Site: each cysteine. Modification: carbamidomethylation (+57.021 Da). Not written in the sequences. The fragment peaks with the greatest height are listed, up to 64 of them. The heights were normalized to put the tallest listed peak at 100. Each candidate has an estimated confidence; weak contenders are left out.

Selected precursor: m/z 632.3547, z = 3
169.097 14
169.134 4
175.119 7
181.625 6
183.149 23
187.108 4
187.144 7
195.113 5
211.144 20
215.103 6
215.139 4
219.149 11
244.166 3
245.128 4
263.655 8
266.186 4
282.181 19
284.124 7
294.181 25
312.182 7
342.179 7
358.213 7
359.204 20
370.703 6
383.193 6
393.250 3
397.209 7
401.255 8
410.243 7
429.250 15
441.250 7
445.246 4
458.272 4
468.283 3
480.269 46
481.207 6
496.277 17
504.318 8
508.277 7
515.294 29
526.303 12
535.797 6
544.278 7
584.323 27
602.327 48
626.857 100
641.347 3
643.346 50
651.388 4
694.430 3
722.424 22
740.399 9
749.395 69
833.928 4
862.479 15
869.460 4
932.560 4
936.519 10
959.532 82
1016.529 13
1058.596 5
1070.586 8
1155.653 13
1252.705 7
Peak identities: {"y1": 175.119, "y3": 359.204, "y4": 458.272, "y5": 515.294, "y6": 602.327, "y7": 749.395, "y8": 862.479, "y9": 959.532, "y9²⁺": 480.269, "y10": 1058.596, "y11": 1155.653, "y12": 1252.705, "y12²⁺": 626.857, "b2": 215.103, "b4": 383.193, "b5": 496.277, "b6": 643.346, "b7": 740.399, "b9": 936.519, "y3-NH3": 342.179, "y4-NH3": 441.250, "a2": 187.108, "a5": 468.283, "internal PA": 169.097, "internal PL-CO": 183.149, "internal PP": 195.113, "internal PL": 211.144, "internal FP": 245.128, "internal PAL": 282.181, "internal DPA": 284.124, "internal PPV": 294.181, "internal LFP": 358.213, "internal DPAL": 397.209, "internal PALF": 429.250, "internal PLFS": 445.246, "internal PPVPL": 504.318, "internal PALFP": 526.303, "internal PPVPLF": 651.388}
Hits:
1. VDPALFPPVPLFSGVPSR, probability 99%
Modified residues: none; Formula: C91H139N21O23; Calculated mass: 1894.0353 Da; Share of listed intensity explained: 79%; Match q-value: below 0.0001

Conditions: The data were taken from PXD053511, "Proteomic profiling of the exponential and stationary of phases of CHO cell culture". The sample was prepared from Cricetulus griseus. Conditions of this sample: strain: CHO-K1GS (non-antibody producing); material: cell pellet; medium: CD FortiCHO with 4 mM L-glutamine; treatment: cycloheximide before harvest; dose: 100 µg/ml for 5 min; time: 96 h (exponential phase). The protein sample was treated with trypsin for digestion. The mass spectrometer used was Orbitrap Eclipse, with HCD as the fragmentation method.